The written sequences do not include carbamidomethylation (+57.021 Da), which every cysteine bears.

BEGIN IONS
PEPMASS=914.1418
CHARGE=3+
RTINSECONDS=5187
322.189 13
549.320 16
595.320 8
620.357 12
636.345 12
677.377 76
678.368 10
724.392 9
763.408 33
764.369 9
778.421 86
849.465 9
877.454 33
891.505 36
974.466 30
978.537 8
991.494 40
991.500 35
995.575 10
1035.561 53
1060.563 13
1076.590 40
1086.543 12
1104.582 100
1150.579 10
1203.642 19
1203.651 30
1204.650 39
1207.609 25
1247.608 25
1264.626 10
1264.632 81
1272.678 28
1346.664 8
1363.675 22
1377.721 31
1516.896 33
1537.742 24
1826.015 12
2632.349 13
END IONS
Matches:
  NLIDHGINNIVCIGGDGSLTGANLFR: secure, 99%
Mods: only the fixed ones | Calculated monoisotopic mass: 2739.3762 Da | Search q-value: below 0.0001 | Observed mass: 2739.404 Da | Order not shown by the fragments: N1-I7, N23-L24, F25-R26
Marked peaks:
* 322.189 = y2
* 549.320 = y4
* 620.357 = y5
* 677.377 = y6
* 778.421 = y7
* 891.505 = y8
* 978.537 = y9
* 1035.561 = y10
* 1150.579 = y11
* 1207.609 = y12
* 1264.626 = y13
* 1377.721 = y14
* 1537.742 = y15
* 763.408 = b7
* 877.454 = b8
* 991.494 = b9
* 1104.582 = b10
* 1203.651 = b11
* 1363.675 = b12
* 1247.608 = y13-NH3
* 974.466 = b9-NH3
* 1346.664 = b12-NH3
* 849.465 = a8
* 1076.590 = a10
* 1204.650 = b11 isotope

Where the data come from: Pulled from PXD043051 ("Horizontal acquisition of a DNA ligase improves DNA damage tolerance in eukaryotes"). This sample is of Adineta vaga origin. Sample conditions: material: whole animal soluble protein extract. The peptides come from proteins digested with trypsin. What were the spectra measured on? timsTOF Pro.